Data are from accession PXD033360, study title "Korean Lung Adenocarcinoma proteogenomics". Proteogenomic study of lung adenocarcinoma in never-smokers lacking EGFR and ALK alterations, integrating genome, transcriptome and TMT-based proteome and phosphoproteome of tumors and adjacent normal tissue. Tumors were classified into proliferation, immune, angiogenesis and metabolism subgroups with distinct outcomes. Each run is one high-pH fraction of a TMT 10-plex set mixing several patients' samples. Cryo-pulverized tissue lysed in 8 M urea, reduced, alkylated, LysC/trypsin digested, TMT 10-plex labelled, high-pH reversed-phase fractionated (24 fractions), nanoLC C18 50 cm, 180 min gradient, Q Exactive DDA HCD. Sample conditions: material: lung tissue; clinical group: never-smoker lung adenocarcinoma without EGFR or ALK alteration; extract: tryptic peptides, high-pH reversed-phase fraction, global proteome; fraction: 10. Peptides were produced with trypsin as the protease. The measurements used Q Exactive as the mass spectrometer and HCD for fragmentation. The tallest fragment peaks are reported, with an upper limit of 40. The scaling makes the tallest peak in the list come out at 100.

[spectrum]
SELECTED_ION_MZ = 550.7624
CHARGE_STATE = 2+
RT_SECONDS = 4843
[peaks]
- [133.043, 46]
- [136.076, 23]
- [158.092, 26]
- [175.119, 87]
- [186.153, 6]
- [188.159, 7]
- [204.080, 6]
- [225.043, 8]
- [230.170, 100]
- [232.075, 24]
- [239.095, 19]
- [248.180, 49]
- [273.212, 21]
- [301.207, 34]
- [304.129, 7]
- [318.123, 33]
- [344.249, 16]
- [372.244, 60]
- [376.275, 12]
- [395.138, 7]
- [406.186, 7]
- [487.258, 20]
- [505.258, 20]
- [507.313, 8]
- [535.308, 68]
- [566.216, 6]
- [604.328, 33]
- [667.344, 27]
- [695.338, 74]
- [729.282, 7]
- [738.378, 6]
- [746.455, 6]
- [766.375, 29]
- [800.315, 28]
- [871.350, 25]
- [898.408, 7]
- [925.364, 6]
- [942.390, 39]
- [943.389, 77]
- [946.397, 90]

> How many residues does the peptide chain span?
7 residues long.

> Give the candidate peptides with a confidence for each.
[+229.1629]-AAYC[+57.0215]AC[+57.0215]R, probability 0.99

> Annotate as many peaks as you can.
133.043 -> imm. C(cam) | 136.076 -> imm. Y | 158.092 -> y1-NH3 | 175.119 -> y1 | 204.080 -> internal-C[+57.0215]A-CO | 230.170 -> intact tag | 232.075 -> internal-C[+57.0215]A | 273.212 -> a1 | 301.207 -> b1 | 318.123 -> y2-NH3 | 344.249 -> a2 | 372.244 -> b2 | 395.138 -> internal-AYC[+57.0215] | 406.186 -> y3 | 507.313 -> a3 | 535.308 -> b3 | 566.216 -> y4 | 667.344 -> a4 | 695.338 -> b4 | 729.282 -> y5 | 738.378 -> a5 | 766.375 -> b5 | 800.315 -> y6